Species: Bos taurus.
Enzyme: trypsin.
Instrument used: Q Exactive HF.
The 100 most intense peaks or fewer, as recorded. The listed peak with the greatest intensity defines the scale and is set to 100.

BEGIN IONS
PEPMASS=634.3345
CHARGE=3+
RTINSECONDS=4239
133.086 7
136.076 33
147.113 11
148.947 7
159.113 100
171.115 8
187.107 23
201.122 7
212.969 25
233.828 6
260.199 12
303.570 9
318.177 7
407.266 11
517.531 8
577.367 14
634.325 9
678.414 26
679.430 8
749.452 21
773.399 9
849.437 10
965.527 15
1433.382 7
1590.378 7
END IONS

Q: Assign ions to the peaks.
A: immonium Y = 136.076; y1 = 147.113; a2 = 159.113; b2 = 187.107; y2 = 260.199; y3 = 407.266; y5 = 577.367; y6 = 678.414; y7 = 749.452; b7 = 773.399; y15-NH3^2 = 849.437; y9 = 965.527

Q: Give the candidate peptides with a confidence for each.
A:
1. SVDEKTLYSEATGLFIK, probability 0.99